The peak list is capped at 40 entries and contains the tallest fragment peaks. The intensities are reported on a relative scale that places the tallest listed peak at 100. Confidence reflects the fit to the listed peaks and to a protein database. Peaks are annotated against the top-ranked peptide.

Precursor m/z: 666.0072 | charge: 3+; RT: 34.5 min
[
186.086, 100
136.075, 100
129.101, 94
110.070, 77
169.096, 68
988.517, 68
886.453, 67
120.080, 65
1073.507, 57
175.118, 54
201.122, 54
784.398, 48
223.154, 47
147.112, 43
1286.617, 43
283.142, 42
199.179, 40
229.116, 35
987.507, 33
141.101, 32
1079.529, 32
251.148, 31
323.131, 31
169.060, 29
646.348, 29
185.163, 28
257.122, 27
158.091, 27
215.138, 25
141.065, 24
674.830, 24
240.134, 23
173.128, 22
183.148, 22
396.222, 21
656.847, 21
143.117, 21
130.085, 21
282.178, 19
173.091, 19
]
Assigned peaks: immonium F (120.080); y1-H2O (129.101); y1-NH3 (130.085); immonium Y (136.075); y1 (147.112); a2 (158.091); b2-NH3 (169.060); b2 (186.086); internal-APA (240.134); b3 (257.122); internal-PAI (282.178); internal-PAIN (396.222); y13++ (784.398); y8 (1073.507); y10 (1286.617)
Matches:
1) ANATAPAINVFETEKEYK | highly likely, 90%
PTMs: none
Error: +2.4 ppm
Bond coverage: 6 of 17
Residues whose order the peaks leave open: A1-N2, T4-A5, P6-I8, N9-V10, F11-Y17

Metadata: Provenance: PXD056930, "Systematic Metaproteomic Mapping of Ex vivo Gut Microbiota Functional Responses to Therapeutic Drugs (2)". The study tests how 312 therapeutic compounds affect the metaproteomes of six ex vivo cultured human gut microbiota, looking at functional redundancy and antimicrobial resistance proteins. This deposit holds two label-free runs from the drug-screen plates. Experimental condition: organism: human gut metagenome; material: feces (ex vivo cultured gut microbiota). Digest: trypsin. Fragment spectra were generated by HCD and measured on Orbitrap Exploris 480.